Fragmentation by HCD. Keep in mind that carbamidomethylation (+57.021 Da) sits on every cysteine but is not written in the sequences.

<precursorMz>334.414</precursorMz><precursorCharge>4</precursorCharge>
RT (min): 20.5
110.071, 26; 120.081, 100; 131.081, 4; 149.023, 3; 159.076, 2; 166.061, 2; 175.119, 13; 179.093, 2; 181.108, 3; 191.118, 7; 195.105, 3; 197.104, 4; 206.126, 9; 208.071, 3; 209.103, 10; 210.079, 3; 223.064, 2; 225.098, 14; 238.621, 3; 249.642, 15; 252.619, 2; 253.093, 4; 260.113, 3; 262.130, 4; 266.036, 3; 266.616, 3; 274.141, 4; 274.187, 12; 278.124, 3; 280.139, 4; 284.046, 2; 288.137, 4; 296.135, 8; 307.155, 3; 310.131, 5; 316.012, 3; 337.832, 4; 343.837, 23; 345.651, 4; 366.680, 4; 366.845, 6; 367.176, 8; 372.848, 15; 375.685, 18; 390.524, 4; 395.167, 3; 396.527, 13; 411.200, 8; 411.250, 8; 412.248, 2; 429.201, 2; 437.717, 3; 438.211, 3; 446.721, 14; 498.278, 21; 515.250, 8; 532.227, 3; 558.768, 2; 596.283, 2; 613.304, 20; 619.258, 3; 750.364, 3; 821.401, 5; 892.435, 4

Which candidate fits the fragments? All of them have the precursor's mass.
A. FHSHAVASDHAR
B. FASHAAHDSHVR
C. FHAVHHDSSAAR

Option: B; peptide: FASHAAHDSHVR.

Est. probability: 0.99
Assigned peaks: {"175.119": "y1", "274.187": "y2", "206.126": "y3^2", "498.278": "y4", "249.642": "y4^2", "613.304": "y5", "307.155": "y5^2", "750.364": "y6", "375.685": "y6^2", "821.401": "y7", "411.200": "y7^2", "892.435": "y8", "446.721": "y8^2", "515.250": "y9^2", "343.837": "y9^3", "558.768": "y10^2", "372.848": "y10^3", "396.527": "y11^3", "596.283": "y5-17", "366.680": "y6-18^2", "367.176": "y6-17^2", "437.717": "y8-18^2", "438.211": "y8-17^2", "288.137": "b3-18", "191.118": "a2", "131.081": "int AS-28", "159.076": "int AS", "181.108": "int HA-28", "197.104": "int SH-28", "209.103": "int HA", "225.098": "int SH", "253.093": "int HD", "278.124": "int ASH-18", "280.139": "int HAA", "296.135": "int ASH", "395.167": "int AAHD", "110.071": "H immonium", "120.081": "F immonium"}